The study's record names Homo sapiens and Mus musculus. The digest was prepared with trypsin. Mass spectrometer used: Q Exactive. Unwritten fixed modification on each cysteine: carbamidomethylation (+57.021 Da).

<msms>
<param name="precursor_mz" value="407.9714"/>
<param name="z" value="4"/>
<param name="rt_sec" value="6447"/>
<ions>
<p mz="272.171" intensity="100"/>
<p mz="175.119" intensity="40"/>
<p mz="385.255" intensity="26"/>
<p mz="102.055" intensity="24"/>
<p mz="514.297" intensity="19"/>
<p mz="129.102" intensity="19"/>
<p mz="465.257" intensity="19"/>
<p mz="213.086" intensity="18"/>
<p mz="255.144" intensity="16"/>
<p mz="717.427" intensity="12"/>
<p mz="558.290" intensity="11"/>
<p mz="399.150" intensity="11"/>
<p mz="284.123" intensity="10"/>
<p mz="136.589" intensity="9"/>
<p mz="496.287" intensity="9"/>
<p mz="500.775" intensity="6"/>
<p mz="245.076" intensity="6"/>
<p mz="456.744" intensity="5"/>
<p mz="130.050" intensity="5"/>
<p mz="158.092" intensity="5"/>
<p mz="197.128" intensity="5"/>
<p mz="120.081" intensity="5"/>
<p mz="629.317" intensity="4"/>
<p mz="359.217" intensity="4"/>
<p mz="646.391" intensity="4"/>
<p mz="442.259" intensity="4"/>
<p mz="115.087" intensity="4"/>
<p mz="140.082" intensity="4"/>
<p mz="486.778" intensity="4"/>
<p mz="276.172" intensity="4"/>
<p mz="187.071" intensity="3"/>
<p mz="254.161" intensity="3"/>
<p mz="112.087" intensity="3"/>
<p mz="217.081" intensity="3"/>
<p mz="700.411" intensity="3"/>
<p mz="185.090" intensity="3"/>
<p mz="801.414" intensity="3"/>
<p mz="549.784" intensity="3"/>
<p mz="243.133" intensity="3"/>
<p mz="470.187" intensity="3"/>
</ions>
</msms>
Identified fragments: 175.119 (y1 +R), 272.171 (y2 +P), 136.589 (y2^2), 385.255 (y3 +L), 514.297 (y4 +E), 276.172 (b2 +KF), 646.391 (b5 +KLE), 717.427 (b6 +A), 359.217 (b6^2), 465.257 (b8^2 +PD), 500.775 (b9^2 +A), 558.290 (b10^2 +D), 158.092 (y1-17), 254.161 (y2-18), 255.144 (y2-17), 496.287 (y4-18), 456.744 (b8-17^2), 185.090 (PD-28 internal), 187.071 (DA internal), 213.086 (PD internal), 217.081 (DE-28 internal), 243.133 (LE internal), 245.076 (DE internal), 284.123 (APD internal), 399.150 (PDAD internal), 102.055 (Imm-E), 112.087 (Imm-R-17), 120.081 (Imm-F)
Possible sequences:
1. KFKLEAPDADELPR [0.99]
Monoisotopic mass: 1627.8570 Da; Precursor error: -0.3 ppm; Protein's organism: Mus musculus; Residues whose order the peaks leave open: K1-F2, K3-E5, P7-D8